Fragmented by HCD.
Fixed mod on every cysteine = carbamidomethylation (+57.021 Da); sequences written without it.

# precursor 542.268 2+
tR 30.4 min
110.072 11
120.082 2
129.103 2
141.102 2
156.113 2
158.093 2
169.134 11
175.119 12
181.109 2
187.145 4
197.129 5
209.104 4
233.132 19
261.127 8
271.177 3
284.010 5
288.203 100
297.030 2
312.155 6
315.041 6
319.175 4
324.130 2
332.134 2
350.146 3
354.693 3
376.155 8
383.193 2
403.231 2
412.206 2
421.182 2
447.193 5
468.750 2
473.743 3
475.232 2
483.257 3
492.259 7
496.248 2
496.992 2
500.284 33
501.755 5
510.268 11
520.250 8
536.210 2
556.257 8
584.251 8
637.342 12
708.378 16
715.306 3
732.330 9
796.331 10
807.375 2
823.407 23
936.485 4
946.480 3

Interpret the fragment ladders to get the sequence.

Charge 2+ and m/z 542.268 put the neutral mass of the precursor at 1082.521 Da.

y series read C-terminus first; origin at water plus a proton (19.018):
y1 175.119: +156.101 = R
y2 288.203: +113.084 = L/I
y3 403.231: +115.028 = D
y4 500.284: +97.053 = P
y5 637.342: +137.058 = H
y6 708.378: +71.036 = A
y7 823.407: +115.029 = D
y8 936.485: +113.078 = L/I
From the last y ion up to MH+: 147.04 = M(+15.99)

b series, reading in from the N-terminus, initial value a proton (1.007):
b2 261.127: +260.120 = possibly L/I + M(+15.99), or P + Y (order not shown)
b3 376.155: +115.028 = D
b4 447.193: +71.038 = A
b5 584.251: +137.058 = H
b7 796.331: +212.080 = possibly D + P (order not shown)
Taking water and the last b ion from MH+ leaves 269.19 = possibly L/I + R (order not shown)

M[Oxidation]LDAHPDIR is the matched peptide, and its calculated mass is 1082.518 Da. The masses do not tell L from I, so that choice is not read from the ladders.

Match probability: 99%
Peaks accounted for: y2+ = 288.203, y4+ = 500.284, y7+ = 823.407, a2+ = 233.132, y6+ = 708.378, y5+ = 637.342, y1+ = 175.119, parent-CH4SO++ = 510.268, immonium H = 110.072, b7+ = 796.331, b7-CH4SO+ = 732.330, b3+ = 376.155, b2+ = 261.127, b5+ = 584.251, a5+ = 556.257, b5-CH4SO+ = 520.250, b3-CH4SO+ = 312.155, b4+ = 447.193, b2-CH4SO+ = 197.129, y8+ = 936.485, y5++ = 319.175, int AH = 209.104, y6++ = 354.693, y4-NH3+ = 483.257, y2-NH3+ = 271.177, int HPD = 350.146, y3+ = 403.231, y8++ = 468.750, b4-CH4SO+ = 383.193, int DAH = 324.130, y7++ = 412.206, int DAHP = 421.182, int AH-CO = 181.109, y1-NH3+ = 158.093